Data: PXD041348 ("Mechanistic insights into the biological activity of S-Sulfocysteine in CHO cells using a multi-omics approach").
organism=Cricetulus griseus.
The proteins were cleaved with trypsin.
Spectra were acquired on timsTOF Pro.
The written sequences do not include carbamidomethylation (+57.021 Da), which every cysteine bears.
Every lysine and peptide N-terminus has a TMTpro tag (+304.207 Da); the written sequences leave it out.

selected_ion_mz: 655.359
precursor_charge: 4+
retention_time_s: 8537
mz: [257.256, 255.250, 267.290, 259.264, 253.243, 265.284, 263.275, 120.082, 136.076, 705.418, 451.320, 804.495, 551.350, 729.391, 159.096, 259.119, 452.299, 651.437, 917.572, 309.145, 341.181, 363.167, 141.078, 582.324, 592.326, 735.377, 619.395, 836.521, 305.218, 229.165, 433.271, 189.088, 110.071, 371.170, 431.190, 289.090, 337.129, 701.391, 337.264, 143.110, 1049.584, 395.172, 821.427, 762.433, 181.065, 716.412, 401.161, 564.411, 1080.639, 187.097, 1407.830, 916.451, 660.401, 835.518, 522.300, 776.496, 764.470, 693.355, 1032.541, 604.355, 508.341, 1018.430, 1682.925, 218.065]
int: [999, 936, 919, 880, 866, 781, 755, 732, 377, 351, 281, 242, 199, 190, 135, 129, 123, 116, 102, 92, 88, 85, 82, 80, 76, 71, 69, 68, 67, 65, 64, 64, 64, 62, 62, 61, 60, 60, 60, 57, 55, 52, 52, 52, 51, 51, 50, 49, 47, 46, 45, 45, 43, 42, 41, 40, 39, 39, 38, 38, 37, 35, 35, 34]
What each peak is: 451.320 = y1; 564.411 = y2; 651.437 = y3; 836.521 = y5; 551.350 = b2; 705.418 = b4; 804.495 = b5; 917.572 = b6; 1080.639 = b7; 1049.584 = y7-H2O; 776.496 = a5; 120.082 = F immonium; 136.076 = Y immonium
Suggested sequence: FVPGVIYVDEGAACGQSLK
Reliability: very high, 99%
Alternative assignments: none in contention
Mods: only the fixed ones
Molecular formula: C106[13C]14H190N24[15N]4O34S
Bonds covered: 9 of 18
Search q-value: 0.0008
Species: Cricetulus griseus
Order not shown by the fragments: F1-V2, P3-G4, V8-C14, G15-Q16